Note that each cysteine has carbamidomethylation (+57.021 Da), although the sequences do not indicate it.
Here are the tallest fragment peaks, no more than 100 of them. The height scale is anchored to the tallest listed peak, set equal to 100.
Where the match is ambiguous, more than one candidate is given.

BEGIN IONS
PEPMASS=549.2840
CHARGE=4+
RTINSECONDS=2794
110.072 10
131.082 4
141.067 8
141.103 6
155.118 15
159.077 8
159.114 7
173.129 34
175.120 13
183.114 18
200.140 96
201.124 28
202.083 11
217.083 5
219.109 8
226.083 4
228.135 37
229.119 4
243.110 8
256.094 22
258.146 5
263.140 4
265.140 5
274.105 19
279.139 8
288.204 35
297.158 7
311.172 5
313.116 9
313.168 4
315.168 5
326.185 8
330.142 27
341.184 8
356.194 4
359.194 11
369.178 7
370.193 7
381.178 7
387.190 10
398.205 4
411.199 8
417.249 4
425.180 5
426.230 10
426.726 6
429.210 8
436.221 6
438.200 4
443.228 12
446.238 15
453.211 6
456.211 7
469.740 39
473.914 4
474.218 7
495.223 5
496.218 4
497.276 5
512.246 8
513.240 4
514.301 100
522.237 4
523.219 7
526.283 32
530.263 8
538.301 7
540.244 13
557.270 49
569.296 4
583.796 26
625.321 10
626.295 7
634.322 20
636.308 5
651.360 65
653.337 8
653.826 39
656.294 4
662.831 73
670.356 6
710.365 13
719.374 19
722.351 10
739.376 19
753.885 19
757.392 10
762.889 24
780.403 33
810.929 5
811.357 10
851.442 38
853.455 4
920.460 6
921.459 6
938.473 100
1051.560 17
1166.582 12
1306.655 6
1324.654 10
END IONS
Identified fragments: 175.120 [y(1) +R] | 288.204 [y(2) +L] | 417.249 [y(3) +E] | 514.301 [y(4) +P] | 651.360 [y(5) +H] | 326.185 [y(5)^2+] | 780.403 [y(6) +Q[+0.9840]] | 851.442 [y(7) +A] | 938.473 [y(8) +S] | 469.740 [y(8)^2+] | 1051.560 [y(9) +I] | 526.283 [y(9)^2+] | 1166.582 [y(10) +D] | 583.796 [y(10)^2+] | 634.322 [y(11)^2+ +T] | 1324.654 [y(12) +G] | 662.831 [y(12)^2+] | 719.374 [y(13)^2+ +I] | 762.889 [y(14)^2+ +S] | 228.135 [b(2) +NI] | 315.168 [b(3) +S] | 429.210 [b(4) +N] | 557.270 [b(5) +Q] | 670.356 [b(6) +L] | 757.392 [b(7) +S] | 497.276 [y(4)-NH3] | 920.460 [y(8)-H2O] | 625.321 [y(11)-H2O^2+] | 1306.655 [y(12)-H2O] | 653.826 [y(12)-H2O^2+] | 710.365 [y(13)-H2O^2+] | 753.885 [y(14)-H2O^2+] | 297.158 [b(3)-H2O] | 411.199 [b(4)-H2O] | 540.244 [b(5)-NH3] | 739.376 [b(7)-H2O] | 200.140 [a(2)] | 131.082 [internal-GT-CO] | 141.067 [internal-GT-H2O] | 159.077 [internal-GT] | 173.129 [internal-IS-CO] | 183.114 [internal-IS-H2O] | 201.124 [internal-IS] | 202.083 [internal-SN] | 217.083 [internal-TD] | 229.119 [internal-DI] | 243.110 [internal-NQ] | 256.094 [internal-GTD-H2O] | 258.146 [internal-SIG] | 274.105 [internal-GTD] | 330.142 [internal-SNQ] | 356.194 [internal-NQL] | 359.194 [internal-SIGT] | 387.190 [internal-IGTD] | 425.180 [internal-SAQ[+0.9840]H] | 443.228 [internal-ISNQ] | 110.072 [imm(H)] | 921.459 [y(8)-H2O M+1]
Peptide matches:
1. NISNQLSIGTDISAQ[+0.9840]HPELR	99%
Mods: deamidation on Q15
Precursor error: +2.0 ppm
Bonds covered: 18 of 19
Source protein: Secernin-2 (SCRN2, Q96FV2)
Position in protein: 190-209
Stretches of unproven order: N1-I2

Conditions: The sample is from Homo sapiens. Protease for the digest: trypsin. Spectra were acquired by HCD fragmentation.